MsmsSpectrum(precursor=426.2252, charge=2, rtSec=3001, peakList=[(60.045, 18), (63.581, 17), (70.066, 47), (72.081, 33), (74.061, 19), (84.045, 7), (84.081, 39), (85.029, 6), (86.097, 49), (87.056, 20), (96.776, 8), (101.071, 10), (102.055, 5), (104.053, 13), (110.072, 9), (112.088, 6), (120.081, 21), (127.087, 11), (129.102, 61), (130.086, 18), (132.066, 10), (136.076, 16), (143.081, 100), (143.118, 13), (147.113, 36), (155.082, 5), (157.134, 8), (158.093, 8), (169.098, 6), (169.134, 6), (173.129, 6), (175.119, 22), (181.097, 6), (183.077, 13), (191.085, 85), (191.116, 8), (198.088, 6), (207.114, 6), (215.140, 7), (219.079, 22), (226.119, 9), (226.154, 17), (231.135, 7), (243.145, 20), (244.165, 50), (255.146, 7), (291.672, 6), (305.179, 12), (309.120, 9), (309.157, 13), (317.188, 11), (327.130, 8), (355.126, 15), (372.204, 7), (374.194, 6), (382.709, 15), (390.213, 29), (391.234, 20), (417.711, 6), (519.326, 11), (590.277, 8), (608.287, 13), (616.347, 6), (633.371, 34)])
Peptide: SMNKFPK (99%)
Calculated monoisotopic mass: 850.4371 Da; Precursor mass error: -1.5 ppm; Backbone bonds with an ion: 6 of 6; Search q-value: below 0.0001; Precursor neutral mass: 850.436 Da; Order not fixed by the main ion series: none
Identified fragments:
60.045 a1+
70.066 imm. P
84.081 imm. K-NH3
87.056 imm. N
104.053 imm. M
120.081 imm. F
129.102 y1-H2O+
130.086 y1-NH3+
147.113 y1+
191.085 a2+
219.079 b2+
226.154 y2-H2O+
244.165 y2+
317.188 y5++
374.194 y6-NH3++
382.709 y6++
390.213 NKF internal
391.234 y3+
417.711 p-NH3++
519.326 y4+
590.277 b5-H2O+
608.287 b5+
616.347 y5-NH3+
633.371 y5+

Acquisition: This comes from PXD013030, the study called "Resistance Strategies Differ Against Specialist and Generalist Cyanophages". The sample: organism: Synechococcus; treatment: cyanophage infection. enzyme=trypsin. Spectra from Q Exactive, fragmentation method HCD.